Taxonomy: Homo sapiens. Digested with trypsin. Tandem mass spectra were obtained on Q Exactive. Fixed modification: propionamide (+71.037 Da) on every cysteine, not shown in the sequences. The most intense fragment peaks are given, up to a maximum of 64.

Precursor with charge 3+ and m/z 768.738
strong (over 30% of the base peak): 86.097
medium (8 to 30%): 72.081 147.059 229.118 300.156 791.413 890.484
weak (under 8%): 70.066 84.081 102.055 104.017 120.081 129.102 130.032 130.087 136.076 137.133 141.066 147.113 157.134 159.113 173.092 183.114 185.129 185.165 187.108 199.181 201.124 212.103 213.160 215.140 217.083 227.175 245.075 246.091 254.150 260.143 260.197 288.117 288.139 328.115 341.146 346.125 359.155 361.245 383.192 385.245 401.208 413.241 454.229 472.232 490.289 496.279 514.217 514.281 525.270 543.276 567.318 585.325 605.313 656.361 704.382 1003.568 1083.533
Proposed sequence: IN[Deamidated]ALTAASEAACLIVSVDETIK
Est. probability: 95%
Could also be: -
Modifications: deamidation on N2
Calculated mass: 2303.1930 Da
Bond coverage: 14 of 21
Protein: T-complex protein 1 subunit eta (CCT7, Q99832)
Protein positions: 500-521
Taxon: Homo sapiens
Residues the ladder does not order: I1-N2, T5-A6, S8-L13
Ions assigned:
  147.113 y1 +K
  260.197 y2 +I
  361.245 y3 +T
  490.289 y4 +E
  605.313 y5 +D
  704.382 y6 +V
  791.413 y7 +S
  890.484 y8 +V
  1003.568 y9 +I
  229.118 b2 +IN[Deamidated]
  300.156 b3 +A
  413.241 b4 +L
  585.325 b6 +TA
  656.361 b7 +A
  129.102 y1-H2O
  130.087 y1-NH3
  496.279 b5-H2O
  567.318 b6-H2O
  201.124 a2
  385.245 a4
  157.134 internal-AL-CO
  159.113 internal-VS-CO
  173.092 internal-TA
  185.129 internal-AL
  185.165 internal-IV-CO
  187.108 internal-VS
  199.181 internal-LI-CO
  213.160 internal-IV
  215.140 internal-LT
  217.083 internal-SE
  227.175 internal-LI
  245.075 internal-DE
  246.091 internal-AC
  260.143 internal-CL-CO
  288.117 internal-ASE
  288.139 internal-CL
  328.115 internal-DET-H2O
  346.125 internal-DET
  359.155 internal-AASE
  72.081 V immonium
  84.081 K-NH3 immonium
  86.097 L/I immonium
  102.055 E immonium